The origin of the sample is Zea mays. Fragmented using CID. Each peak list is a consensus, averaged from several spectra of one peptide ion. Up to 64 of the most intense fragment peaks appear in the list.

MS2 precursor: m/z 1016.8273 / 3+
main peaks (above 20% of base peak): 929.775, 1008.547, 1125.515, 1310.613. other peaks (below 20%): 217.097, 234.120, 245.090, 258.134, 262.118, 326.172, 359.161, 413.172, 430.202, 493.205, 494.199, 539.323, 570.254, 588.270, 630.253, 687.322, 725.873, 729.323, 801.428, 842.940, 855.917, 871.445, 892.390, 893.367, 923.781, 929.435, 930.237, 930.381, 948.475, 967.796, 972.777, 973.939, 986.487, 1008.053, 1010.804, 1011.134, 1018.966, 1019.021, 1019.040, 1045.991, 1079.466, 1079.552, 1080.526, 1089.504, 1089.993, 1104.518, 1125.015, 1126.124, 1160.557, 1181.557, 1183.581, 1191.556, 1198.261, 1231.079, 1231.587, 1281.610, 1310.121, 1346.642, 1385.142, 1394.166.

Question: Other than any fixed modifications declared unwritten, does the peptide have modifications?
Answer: Yes. The peptide carries the following: carbamidomethylation on C26.

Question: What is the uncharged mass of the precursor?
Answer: Neutral mass = 3 × (m/z − 1.00728) = 3047.460 Da.

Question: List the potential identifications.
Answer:
  FNPAGTVIASGSHDKDIFLWYVHGEC[Carbamidomethyl]K: confident

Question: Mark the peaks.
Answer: 234.120 a2, 245.090 b2-17, 262.118 b2, 359.161 b3, 413.172 b4-17, 430.202 b4, 493.205 y4, 570.254 b6-18, 588.270 b6, 630.253 y5, 687.322 b7, 729.323 y6, 855.917 b17(2+), 871.445 b9, 892.390 y7, 929.435 b18(2+), 929.775 y25(3+), 967.796 y26(3+), 973.939 y15(2+), 1010.804 parent-18(3+), 1011.134 parent-17(3+), 1045.991 y17(2+), 1080.526 y18-18(2+), 1089.504 y18(2+), 1125.015 y19(2+), 1125.515 y19(2+)+i, 1160.557 b21(2+), 1181.557 y20(2+), 1191.556 y9, 1231.079 y21(2+), 1231.587 y21(2+)+i, 1281.610 y22(2+), 1310.121 y23(2+), 1310.613 y23(2+)+i, 1385.142 y25-18(2+), 1394.166 y25(2+)